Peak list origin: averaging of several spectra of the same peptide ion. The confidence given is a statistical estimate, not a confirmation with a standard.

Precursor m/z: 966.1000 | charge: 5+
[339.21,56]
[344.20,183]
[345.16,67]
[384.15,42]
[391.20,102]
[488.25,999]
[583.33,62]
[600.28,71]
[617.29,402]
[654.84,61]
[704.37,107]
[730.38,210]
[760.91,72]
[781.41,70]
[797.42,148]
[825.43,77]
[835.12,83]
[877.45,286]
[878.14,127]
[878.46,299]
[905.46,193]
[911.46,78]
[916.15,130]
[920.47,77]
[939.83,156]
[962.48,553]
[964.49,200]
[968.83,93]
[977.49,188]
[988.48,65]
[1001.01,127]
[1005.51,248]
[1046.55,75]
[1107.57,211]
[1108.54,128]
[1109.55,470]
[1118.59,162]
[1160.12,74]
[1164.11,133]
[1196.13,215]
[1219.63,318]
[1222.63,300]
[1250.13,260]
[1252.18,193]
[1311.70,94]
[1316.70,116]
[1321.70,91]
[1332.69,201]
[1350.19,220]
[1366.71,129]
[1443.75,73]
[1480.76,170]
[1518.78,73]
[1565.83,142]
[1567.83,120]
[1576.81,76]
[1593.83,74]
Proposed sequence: HIDAYKAPTPVDVIEGDIRDIAIENASMVVLNFTLQFLEPSER
P(correct): 0.99
Competing matches: none
Modified residues: none | Share of listed intensity explained: 55% | Backbone bonds with an ion: 24 of 42 | Protein match: Carboxy-S-adenosyl-L-methionine synthase (cmoA, P76290) | Residues: 101-143 | Residues whose order the peaks leave open: H1-Y5, K6-D12, G16-D17, I18-I21, A22-I23, M28-V29, S41-R43
Labelled peaks: y3 (391.20); y4 (488.25); b5 (600.28); y5 (617.29); b12^2+ (654.84); b13^2+ (704.37); y6 (730.38); b14^2+ (760.91); b7-18 (781.41); y13^2+ (797.42); b15^2+ (825.43); b23^3+ (835.12); y7 (877.45); b24^3+ (878.14); b8-18 (878.46); b17^2+ (911.46); b25^3+ (916.15); b26^3+ (939.83); b27^3+ (968.83); y8-17 (988.48); y8 (1005.51); y9 (1118.59); b21^2+ (1160.12); y10 (1219.63); b23^2+ (1252.18); b24^2+ (1316.70); y11 (1366.71); b27-18^2+ (1443.75); y12 (1480.76); b29^2+ (1567.83); y13-17 (1576.81); y13 (1593.83)

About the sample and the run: The sample material stems from Escherichia coli. Fragmentation technique: HCD.